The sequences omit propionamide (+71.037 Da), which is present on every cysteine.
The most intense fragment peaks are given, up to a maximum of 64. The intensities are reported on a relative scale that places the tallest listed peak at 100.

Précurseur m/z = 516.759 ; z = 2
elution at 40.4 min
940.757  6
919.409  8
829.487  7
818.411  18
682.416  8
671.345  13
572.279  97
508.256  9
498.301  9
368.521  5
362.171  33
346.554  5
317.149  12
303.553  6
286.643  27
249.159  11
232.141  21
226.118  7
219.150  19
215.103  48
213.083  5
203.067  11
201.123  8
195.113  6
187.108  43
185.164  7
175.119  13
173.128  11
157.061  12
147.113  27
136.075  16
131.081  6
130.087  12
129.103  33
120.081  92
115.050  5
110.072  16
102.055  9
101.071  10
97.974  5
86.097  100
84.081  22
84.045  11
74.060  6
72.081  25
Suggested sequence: DVFVPQDGR
Reliability: secure
Runners-up: none in contention
Cleavages seen: 5 of 8; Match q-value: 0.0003; Source protein: Cysteine--tRNA ligase, cytoplasmic (CARS1, A0AAF6DLF4); Protein positions: 124-132; Species: Bos taurus
Peaks accounted for: y1 (175.12); y2 (232.14); y5 (572.28); y5²⁺ (286.64); y6 (671.35); y7 (818.41); b2 (215.10); b3 (362.17); a2 (187.11); PQ internal (226.12); imm. V (72.08); imm. Q-NH3 (84.05); imm. Q (101.07); imm. F (120.08)

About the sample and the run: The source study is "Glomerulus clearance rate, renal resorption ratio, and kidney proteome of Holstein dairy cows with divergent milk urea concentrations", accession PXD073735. The origin of the sample is Bos taurus. The sample: strain: German Holstein; material: kidney cortex and medulla; medium: total mixed ration, 15% crude protein. Peptides were produced with trypsin as the protease. Instrument of acquisition: Q Exactive HF.